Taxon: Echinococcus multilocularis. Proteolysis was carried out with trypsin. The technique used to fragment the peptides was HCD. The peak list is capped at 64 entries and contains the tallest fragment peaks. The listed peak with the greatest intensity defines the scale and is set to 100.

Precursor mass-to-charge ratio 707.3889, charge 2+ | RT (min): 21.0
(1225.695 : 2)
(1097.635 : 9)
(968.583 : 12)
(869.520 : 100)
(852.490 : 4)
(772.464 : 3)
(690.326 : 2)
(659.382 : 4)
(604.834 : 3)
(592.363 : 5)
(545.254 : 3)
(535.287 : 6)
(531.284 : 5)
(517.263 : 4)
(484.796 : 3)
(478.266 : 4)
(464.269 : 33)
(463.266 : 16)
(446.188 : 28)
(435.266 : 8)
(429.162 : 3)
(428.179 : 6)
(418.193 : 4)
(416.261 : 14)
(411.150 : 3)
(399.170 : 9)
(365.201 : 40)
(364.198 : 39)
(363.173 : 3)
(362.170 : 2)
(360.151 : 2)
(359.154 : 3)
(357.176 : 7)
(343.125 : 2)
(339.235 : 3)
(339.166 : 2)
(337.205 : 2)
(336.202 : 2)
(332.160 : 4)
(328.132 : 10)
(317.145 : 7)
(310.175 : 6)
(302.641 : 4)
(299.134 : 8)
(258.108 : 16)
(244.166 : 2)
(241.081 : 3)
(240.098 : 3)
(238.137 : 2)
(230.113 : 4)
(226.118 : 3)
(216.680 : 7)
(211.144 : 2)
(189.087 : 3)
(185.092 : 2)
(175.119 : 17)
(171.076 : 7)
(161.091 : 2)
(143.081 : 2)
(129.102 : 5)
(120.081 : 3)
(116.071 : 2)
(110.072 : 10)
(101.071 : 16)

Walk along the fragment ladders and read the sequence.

Precursor: m/z 707.3889; charge: 2+; neutral mass: 1412.763 Da.

Stepping through the y ions from the C-terminus, beginning from water plus a proton (19.018):
y1 175.119: +156.101 = R
y 416.261: +241.142 = maybe L/I + Q; order not shown
y 531.284: +115.023 = D
y 659.382: +128.098 = K
y 772.464: +113.082 = L/I
y 869.520: +97.056 = P
y 968.583: +99.063 = V
y 1097.635: +129.052 = E
y 1225.695: +128.060 = Q
From the last y ion to the whole peptide (MH+): 188.08 = maybe G + M, or S + T; order not shown

We read the b series from the N-terminus, starting from a proton (1.007):
b2 189.087: +188.080 = maybe G + M, or S + T; order not shown
b3 317.145: +128.058 = Q
b4 446.188: +129.043 = E
b5 545.254: +99.066 = V

That gives [188.080 Da]QEVPLKD[241.142 Da]R; these steps do not settle the rest. Leu and Ile weigh the same, so both are written L.

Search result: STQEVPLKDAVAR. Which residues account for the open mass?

188.080: ST, 188.080 by calculation
241.142: AVA, 241.143 by calculation
The whole peptide comes to 1412.762 Da, against 1412.763 measured.

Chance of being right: 99%
Labelled peaks:
* 101.071 = imm Q
* 161.091 = a2
* 171.076 = b2-H2O
* 175.119 = y1
* 189.087 = b2
* 211.144 = int(PL)
* 230.113 = int(TQ)
* 240.098 = int(QE-H2O)
* 258.108 = int(QE)
* 299.134 = b3-H2O
* 317.145 = b3
* 339.166 = int(QEV-H2O)
* 357.176 = int(QEV)
* 359.154 = int(TQE)
* 416.261 = y4
* 418.193 = a4
* 428.179 = b4-H2O
* 429.162 = b4-NH3
* 435.266 = y8++
* 446.188 = b4
* 484.796 = y9++
* 517.263 = a5
* 531.284 = y5
* 535.287 = b10++
* 545.254 = b5
* 604.834 = y11-NH3++
* 659.382 = y6
* 772.464 = y7
* 852.490 = y8-NH3
* 869.520 = y8
* 968.583 = y9
* 1097.635 = y10
* 1225.695 = y11